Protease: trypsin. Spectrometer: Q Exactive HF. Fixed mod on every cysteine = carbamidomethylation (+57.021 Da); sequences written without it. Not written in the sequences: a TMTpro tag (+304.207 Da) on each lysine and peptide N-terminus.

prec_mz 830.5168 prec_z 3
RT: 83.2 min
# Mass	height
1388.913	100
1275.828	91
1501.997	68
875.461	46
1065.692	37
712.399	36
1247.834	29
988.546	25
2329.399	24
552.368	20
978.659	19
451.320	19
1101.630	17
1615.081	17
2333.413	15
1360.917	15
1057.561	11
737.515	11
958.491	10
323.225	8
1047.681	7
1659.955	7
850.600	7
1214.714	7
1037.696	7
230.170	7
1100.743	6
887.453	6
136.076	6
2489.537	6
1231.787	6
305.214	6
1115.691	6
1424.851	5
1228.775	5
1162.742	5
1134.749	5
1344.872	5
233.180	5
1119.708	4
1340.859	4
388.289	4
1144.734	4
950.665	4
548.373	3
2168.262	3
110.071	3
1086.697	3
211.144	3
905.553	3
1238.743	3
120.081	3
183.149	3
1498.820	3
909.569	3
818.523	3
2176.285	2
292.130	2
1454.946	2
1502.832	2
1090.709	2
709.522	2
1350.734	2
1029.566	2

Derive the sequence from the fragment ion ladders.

The 3+ precursor ion, m/z 830.5168, has neutral mass 2488.529 Da.

y ladder as read from the C-terminus, with water plus a proton (19.018) as the base:
y1 451.320: +432.302 = K(+304.21)
y2 552.368: +101.048 = T
y3 712.399: +160.031 = C(+57.02)
y4 875.461: +163.062 = Y
y5 988.546: +113.085 = L/I
y6 1101.630: +113.084 = L/I
y7 1214.714: +113.084 = L/I
y9 1424.851: +210.137 = a gap that fits L/I + P (order open)
Subtract the last y ion from the whole peptide (MH+): 1064.68 = a gap of unknown composition

b series, reading in from the N-terminus, initial value a proton (1.007):
b1 737.515: +736.508 = K(+304.21) with the terminal +304.21
b2 850.600: +113.085 = L/I
b3 978.659: +128.059 = Q
b4 1065.692: +87.033 = S
b5 1162.742: +97.050 = P
b6 1275.828: +113.086 = L/I
b7 1388.913: +113.085 = L/I
b8 1501.997: +113.084 = L/I
b9 1615.081: +113.084 = L/I

matched_peptide = KLQSPIILLYCTK; calculated_mass = 2488.527 Da. Caveat: nothing in these steps tells L from I.

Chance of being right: 0.99
Fragment ions: 451.320 = y1 +K | 552.368 = y2 +T | 712.399 = y3 +C | 875.461 = y4 +Y | 988.546 = y5 +L | 1101.630 = y6 +L | 1214.714 = y7 +I | 1424.851 = y9 +PI | 737.515 = b1 +K | 850.600 = b2 +L | 978.659 = b3 +Q | 1065.692 = b4 +S | 1162.742 = b5 +P | 1275.828 = b6 +I | 1388.913 = b7 +I | 1501.997 = b8 +L | 1615.081 = b9 +L | 1047.681 = b4-18 | 1144.734 = b5-18 | 709.522 = a1 | 950.665 = a3 | 1037.696 = a4 | 1134.749 = a5 | 1247.834 = a6 | 1360.917 = a7 | 2489.537 = precursor | 183.149 = int PI-28 | 211.144 = int PI | 136.076 = imm. Y | 305.214 = whole tag